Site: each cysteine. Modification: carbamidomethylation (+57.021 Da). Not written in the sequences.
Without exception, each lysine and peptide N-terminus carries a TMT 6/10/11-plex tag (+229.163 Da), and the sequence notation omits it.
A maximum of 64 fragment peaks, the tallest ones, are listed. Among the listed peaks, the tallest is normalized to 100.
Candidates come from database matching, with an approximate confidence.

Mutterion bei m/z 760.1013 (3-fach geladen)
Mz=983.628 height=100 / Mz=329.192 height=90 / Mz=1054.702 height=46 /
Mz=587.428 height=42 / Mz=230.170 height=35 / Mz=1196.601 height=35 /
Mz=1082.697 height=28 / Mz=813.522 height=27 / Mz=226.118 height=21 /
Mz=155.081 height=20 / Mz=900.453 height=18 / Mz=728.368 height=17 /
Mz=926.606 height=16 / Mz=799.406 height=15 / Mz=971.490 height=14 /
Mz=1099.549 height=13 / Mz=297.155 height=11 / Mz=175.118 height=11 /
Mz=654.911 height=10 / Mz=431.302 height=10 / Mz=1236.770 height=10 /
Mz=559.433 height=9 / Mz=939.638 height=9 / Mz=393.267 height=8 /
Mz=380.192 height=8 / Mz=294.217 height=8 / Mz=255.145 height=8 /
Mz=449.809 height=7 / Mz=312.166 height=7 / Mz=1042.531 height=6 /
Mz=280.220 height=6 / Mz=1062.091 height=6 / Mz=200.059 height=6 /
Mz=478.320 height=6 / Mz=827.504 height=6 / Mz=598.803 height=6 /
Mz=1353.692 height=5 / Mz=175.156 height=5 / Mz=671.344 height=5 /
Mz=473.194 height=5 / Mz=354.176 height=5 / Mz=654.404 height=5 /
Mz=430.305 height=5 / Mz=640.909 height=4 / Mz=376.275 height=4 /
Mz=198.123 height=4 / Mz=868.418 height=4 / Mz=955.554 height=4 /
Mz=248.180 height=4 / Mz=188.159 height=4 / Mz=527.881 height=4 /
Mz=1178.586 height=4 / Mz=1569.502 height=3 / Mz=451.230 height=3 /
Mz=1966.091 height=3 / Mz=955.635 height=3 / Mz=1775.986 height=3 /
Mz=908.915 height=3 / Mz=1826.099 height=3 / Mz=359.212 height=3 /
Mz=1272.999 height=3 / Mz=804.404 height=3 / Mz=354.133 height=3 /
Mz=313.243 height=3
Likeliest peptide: KPELGVPGAATAGGGLDGPR
Probability correct: 0.99
Other candidates: -
Modifications: only the fixed ones | Molecular formula: C94[13C]8H170N26[15N]2O30 | Calculated monoisotopic mass: 2277.2847 Da | Explained intensity: 78% | Taxon: Mus musculus | Residues whose order the peaks leave open: P2-E3, G14-D17, G18-P19
Peak annotations: 175.118 (y1), 329.192 (y3), 671.344 (y7), 728.368 (y8), 799.406 (y9), 900.453 (y10), 971.490 (y11), 1042.531 (y12), 1099.549 (y13), 1196.601 (y14), 598.803 (y14^2+), 587.428 (b1), 294.217 (b1^2+), 813.522 (b3), 926.606 (b4), 983.628 (b5), 1082.697 (b6), 1236.770 (b8), 654.404 (b9^2+), 255.145 (y2-NH3), 312.166 (y3-NH3), 1178.586 (y14-H2O), 559.433 (a1), 955.635 (a5), 1054.702 (a6), 155.081 (internal PG), 226.118 (internal PGA), 297.155 (internal PGAA), 230.170 (cleaved tag)

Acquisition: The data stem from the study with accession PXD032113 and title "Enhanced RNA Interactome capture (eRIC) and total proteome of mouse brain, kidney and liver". Derived from Mus musculus. Experimental condition: strain: C57BL/6J; genotype: wild type. For digestion, trypsin was used. The peptides were measured on Orbitrap Fusion Lumos.